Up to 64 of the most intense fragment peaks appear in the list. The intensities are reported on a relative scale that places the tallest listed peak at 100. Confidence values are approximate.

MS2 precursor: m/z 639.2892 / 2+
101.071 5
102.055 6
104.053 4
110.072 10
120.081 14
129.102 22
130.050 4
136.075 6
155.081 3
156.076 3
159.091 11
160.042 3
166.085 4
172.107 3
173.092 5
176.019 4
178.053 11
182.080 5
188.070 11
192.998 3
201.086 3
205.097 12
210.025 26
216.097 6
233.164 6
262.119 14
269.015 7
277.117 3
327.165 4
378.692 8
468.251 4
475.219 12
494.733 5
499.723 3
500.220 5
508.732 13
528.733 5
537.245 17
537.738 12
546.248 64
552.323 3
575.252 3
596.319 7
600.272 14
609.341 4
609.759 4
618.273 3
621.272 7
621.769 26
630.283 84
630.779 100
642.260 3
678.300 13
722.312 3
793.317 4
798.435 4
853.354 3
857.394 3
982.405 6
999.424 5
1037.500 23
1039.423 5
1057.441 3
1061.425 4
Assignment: QAERDRMEGW (99%)
Modifications: none; Calculated mass: 1276.5619 Da; Error: +1.5 ppm; Share of listed intensity explained: 50%; Cleavages seen: 7 of 9; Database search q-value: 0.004; Organism: Homo sapiens; Observed mass: 1276.564 Da; Order taken from the database: A2-E3, M7-E8
Peak assignments: a1 (101.071), Imm-E (102.055), Imm-M (104.053), Imm-W (159.091), a2 (172.107), int AE-CO (173.092), int AE (201.086), y1 (205.097), y2 (262.119), b6++ (378.692), y7++ (475.219), b8-H2O++ (499.723), b8-NH3++ (500.220), b8++ (508.732), b9-NH3++ (528.733), b9++ (537.245), y9++ (575.252), b5 (600.272), parent-H2O++ (630.283), parent-NH3++ (630.779), y5 (678.300), y6 (793.317), b8-NH3 (999.424)

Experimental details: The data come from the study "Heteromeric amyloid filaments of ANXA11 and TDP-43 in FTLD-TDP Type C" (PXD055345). The biological material was derived from Homo sapiens. Digestion of the proteins employed chymotrypsin. Instrument: Q Exactive Plus; fragmentation: HCD.